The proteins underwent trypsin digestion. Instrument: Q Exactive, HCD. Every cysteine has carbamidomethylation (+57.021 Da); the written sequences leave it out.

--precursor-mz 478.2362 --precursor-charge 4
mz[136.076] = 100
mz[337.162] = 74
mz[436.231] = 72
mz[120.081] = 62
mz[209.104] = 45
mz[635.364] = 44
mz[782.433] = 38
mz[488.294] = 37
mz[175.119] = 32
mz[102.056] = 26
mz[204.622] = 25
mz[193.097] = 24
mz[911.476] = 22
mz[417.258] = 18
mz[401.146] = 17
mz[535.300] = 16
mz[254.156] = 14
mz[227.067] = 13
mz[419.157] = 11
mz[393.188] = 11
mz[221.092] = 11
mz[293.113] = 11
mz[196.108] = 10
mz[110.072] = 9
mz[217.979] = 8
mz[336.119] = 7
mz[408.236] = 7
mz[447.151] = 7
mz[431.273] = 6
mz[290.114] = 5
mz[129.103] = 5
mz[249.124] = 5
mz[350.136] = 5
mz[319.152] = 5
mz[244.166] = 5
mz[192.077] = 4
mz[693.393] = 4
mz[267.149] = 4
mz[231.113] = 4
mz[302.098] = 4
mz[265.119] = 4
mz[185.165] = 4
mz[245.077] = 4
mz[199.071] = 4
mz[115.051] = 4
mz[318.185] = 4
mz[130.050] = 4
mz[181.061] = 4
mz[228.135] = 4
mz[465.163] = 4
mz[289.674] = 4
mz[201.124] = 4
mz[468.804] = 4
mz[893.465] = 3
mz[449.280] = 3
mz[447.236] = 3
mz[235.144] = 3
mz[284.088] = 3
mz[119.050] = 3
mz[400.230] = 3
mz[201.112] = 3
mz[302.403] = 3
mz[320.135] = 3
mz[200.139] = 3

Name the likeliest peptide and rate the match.
AHQVVEDGYEFFAK[GG]R (99%)

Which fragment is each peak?
* 175.119 = y1
* 417.258 = y2
* 488.294 = y3
* 635.364 = y4
* 318.185 = y4(2+)
* 782.433 = y5
* 911.476 = y6
* 209.104 = b2
* 337.162 = b3
* 436.231 = b4
* 535.300 = b5
* 400.230 = y2-NH3
* 893.465 = y6-H2O
* 447.236 = y6-H2O(2+)
* 319.152 = b3-H2O
* 320.135 = b3-NH3
* 408.236 = a4
* 193.097 = internal GY-CO
* 200.139 = internal QV-CO
* 221.092 = internal GY
* 227.067 = internal ED-H2O
* 228.135 = internal QV
* 245.077 = internal ED
* 265.119 = internal YE-CO
* 284.088 = internal EDG-H2O
* 293.113 = internal YE
* 302.098 = internal EDG
* 336.119 = internal DGY
* 350.136 = internal GYE
* 465.163 = internal EDGY
* 102.056 = immonium E
* 110.072 = immonium H
* 120.081 = immonium F
* 136.076 = immonium Y

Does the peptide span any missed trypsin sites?
The peptide contains none.

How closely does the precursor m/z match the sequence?
Theoretical m/z = 478.2352, thus error = +2.0 ppm.